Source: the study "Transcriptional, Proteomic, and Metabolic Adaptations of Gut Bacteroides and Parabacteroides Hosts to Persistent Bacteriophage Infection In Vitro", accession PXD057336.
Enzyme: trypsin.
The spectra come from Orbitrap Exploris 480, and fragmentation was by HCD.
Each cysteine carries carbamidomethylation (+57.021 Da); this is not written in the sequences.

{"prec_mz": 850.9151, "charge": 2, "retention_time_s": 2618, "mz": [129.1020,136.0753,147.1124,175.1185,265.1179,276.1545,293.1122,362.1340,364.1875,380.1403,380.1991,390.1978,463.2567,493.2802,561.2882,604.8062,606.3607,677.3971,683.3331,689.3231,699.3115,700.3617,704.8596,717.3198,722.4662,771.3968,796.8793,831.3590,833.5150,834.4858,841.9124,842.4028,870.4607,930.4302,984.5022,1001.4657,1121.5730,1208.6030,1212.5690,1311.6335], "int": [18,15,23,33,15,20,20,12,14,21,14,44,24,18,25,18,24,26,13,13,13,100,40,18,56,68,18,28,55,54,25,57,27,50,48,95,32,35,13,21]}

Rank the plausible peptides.
YESLSHNVAPNVNEK, high, 99%

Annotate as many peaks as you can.
- y1, 147.1124
- y2, 276.1545
- y3, 390.1978
- y6, 700.3617
- y7, 771.3968
- y8, 870.4607
- y9, 984.5022
- y10, 1121.5730
- y10++, 561.2882
- y11, 1208.6030
- y11++, 604.8062
- y13++, 704.8596
- b2, 293.1122
- b3, 380.1403
- b6, 717.3198
- b7, 831.3590
- b8, 930.4302
- b9, 1001.4657
- b11, 1212.5690
- b12, 1311.6335
- y1-H2O, 129.1020
- y6-NH3, 683.3331
- b3-H2O, 362.1340
- b6-H2O, 699.3115
- a2, 265.1179
- a6, 689.3231
- prec-H2O++, 841.9124
- prec-NH3++, 842.4028
- immonium Y, 136.0753

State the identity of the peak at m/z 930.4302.
m/z 930.4302 is identified as b8, representing the first 8 residues (YESLSHNV), charge 1+.

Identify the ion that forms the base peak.
The identity of the m/z 700.3617 peak is y6: the last 6 residues (PNVNEK), charge 1+.